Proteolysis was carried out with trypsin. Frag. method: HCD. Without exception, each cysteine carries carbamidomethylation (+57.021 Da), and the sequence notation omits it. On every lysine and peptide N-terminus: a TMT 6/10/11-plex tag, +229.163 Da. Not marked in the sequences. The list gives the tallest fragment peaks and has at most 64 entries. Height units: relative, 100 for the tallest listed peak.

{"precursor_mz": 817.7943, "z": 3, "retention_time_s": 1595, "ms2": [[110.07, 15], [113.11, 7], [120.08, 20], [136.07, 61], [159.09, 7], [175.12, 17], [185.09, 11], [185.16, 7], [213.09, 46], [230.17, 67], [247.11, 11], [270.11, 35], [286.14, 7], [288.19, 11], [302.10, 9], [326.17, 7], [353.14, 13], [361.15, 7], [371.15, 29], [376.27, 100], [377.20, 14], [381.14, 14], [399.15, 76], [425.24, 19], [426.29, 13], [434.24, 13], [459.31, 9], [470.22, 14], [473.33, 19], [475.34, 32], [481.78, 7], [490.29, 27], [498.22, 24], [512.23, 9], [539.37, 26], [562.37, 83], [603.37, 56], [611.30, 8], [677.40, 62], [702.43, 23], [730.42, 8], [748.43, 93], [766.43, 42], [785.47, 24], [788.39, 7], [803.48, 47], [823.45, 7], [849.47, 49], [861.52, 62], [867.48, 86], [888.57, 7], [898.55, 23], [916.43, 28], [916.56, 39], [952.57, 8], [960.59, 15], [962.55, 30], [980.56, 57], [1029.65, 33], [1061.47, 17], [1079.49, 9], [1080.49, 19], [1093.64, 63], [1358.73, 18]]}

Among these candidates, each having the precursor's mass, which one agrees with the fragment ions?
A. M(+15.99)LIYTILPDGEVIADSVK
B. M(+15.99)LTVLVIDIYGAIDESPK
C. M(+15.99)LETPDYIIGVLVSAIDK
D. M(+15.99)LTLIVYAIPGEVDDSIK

A, peptide M(+15.99)LIYTILPDGEVIADSVK.

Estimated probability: 0.99
Annotated peaks:
* 136.07 = immonium Y
* 185.09 = internal-PD-CO
* 213.09 = internal-PD
* 230.17 = cleaved tag
* 270.11 = internal-PDG
* 286.14 = internal-GEV
* 302.10 = internal-DGE
* 326.17 = internal-LPD
* 376.27 = y1
* 377.20 = b1
* 399.15 = internal-PDGE
* 426.29 = b2-CH4SO
* 475.34 = y2
* 490.29 = b2
* 498.22 = internal-PDGEV
* 539.37 = b3-CH4SO
* 562.37 = y3
* 603.37 = b3
* 611.30 = internal-PDGEVI
* 677.40 = y4
* 702.43 = b4-CH4SO
* 730.42 = y5-H2O
* 748.43 = y5
* 766.43 = b4
* 803.48 = b5-CH4SO
* 849.47 = b5-H2O
* 861.52 = y6
* 867.48 = b5
* 916.56 = b6-CH4SO
* 952.57 = a6
* 960.59 = y7
* 962.55 = b6-H2O
* 980.56 = b6
* 1029.65 = b7-CH4SO
* 1093.64 = b7
* 1358.73 = y11